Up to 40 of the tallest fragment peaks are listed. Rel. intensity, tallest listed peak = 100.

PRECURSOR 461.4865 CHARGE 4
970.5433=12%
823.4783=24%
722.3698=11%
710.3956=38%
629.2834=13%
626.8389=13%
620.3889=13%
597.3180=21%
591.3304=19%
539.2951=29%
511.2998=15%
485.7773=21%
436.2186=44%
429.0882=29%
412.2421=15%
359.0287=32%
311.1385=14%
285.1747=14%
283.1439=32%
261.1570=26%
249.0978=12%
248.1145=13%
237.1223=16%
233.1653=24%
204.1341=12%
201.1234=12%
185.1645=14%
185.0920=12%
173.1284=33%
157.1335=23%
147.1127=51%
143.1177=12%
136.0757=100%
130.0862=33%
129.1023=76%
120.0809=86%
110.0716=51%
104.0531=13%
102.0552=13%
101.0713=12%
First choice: QHQNTTYFLAQHLNK 0.90
Calculated monoisotopic mass: 1841.9173 Da; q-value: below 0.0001; Organism: Homo sapiens; Observed mass: 1841.917 Da; Order taken from the database: Q1-Y7, A10-Q11, H12-L13
Peak labels:
- 101.0713: a1
- 110.0716: H immonium
- 120.0809: F immonium
- 129.1023: y1-H2O
- 130.0862: y1-NH3
- 136.0757: Y immonium
- 147.1127: y1
- 248.1145: b2-H2O
- 249.0978: b2-NH3
- 261.1570: y2
- 283.1439: int(YF-CO)
- 311.1385: int(YF)
- 412.2421: y7^2
- 485.7773: y8^2
- 511.2998: y4
- 710.3956: y6
- 823.4783: y7
- 970.5433: y8

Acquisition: This one is from Homo sapiens. The enzyme used for digestion was trypsin. Fragmentation mode: HCD.